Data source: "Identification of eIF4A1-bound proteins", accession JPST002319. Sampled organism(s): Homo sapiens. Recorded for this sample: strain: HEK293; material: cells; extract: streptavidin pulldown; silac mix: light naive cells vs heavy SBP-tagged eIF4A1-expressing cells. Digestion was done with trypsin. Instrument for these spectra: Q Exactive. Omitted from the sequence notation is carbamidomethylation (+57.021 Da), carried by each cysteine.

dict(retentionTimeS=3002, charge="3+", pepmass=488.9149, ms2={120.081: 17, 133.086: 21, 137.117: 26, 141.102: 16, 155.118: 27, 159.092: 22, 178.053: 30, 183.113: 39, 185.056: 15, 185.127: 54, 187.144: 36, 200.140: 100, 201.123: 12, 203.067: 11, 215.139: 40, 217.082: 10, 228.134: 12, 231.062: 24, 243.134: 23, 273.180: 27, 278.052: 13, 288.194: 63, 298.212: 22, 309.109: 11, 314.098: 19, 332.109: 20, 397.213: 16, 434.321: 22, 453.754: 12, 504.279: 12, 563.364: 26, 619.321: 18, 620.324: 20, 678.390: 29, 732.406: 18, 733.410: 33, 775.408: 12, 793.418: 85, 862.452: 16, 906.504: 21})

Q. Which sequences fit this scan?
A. NLDDTIDDEK(+8)LR(+10)
Confidence: 99%

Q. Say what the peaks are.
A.
mz,ion
185.127,y1 +R(+10)
298.212,y2 +L
434.321,y3 +K(+8)
563.364,y4 +E
678.390,y5 +D
793.418,y6 +D
397.213,y6++
906.504,y7 +I
453.754,y7++
504.279,y8++ +T
228.134,b2 +NL
273.180,y4-H2O++
775.408,y6-H2O
200.140,a2
187.144,TI-CO internal
203.067,DD-CO internal
215.139,TI internal
217.082,DT internal
231.062,DD internal
314.098,DDT-H2O internal
332.109,DDT internal

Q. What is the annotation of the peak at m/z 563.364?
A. The peak at m/z 563.364 is the ion y4, which here means the last 4 residues (EKLR), charge 1+.

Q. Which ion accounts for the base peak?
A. m/z 200.140 is due to a2, that is, the first 2 residues (NL), charge 1+, minus CO.

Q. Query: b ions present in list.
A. b2.